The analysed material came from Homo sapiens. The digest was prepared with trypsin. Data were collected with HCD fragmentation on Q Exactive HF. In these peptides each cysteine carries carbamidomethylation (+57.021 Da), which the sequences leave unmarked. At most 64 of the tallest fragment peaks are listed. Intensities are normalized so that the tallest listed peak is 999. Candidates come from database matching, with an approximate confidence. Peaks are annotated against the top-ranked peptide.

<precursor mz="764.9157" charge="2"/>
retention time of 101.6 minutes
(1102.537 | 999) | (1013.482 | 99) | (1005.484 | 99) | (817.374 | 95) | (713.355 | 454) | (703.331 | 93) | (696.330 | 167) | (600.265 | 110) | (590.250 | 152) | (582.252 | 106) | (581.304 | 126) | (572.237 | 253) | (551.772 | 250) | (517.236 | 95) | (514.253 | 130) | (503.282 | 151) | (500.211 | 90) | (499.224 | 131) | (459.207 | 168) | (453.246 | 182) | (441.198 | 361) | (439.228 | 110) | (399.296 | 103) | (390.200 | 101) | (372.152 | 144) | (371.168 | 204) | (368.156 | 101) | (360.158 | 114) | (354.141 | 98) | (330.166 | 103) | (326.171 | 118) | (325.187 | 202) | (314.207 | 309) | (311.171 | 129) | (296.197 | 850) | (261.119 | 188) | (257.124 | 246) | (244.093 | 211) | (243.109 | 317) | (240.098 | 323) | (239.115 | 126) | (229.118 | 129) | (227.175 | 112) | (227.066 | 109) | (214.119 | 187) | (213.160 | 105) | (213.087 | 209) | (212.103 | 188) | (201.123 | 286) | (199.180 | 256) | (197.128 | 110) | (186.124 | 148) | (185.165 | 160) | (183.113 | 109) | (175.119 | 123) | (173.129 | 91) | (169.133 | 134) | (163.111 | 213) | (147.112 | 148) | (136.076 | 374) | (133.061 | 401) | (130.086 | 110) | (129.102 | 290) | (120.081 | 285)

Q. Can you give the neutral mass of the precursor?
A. The expression (m/z − 1.00728) × 2 evaluates to 1527.817 Da.

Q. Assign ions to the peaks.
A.
| m/z | ion |
|---|---|
| 129.102 | y1-H2O |
| 130.086 | y1-NH3 |
| 147.112 | y1 |
| 173.129 | a2 |
| 183.113 | b2-H2O |
| 201.123 | b2 |
| 296.197 | b3-H2O |
| 314.207 | b3 |
| 390.200 | y3 |
| 503.282 | y4 |
| 551.772 | y10(2+) |
| 600.265 | internal PSDNSV |
| 1005.484 | y9 |
| 1102.537 | y10 |

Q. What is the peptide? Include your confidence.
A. LSLLPSDNSVIQDK
Match confidence: near certain

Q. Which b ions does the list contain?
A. b2 and b3.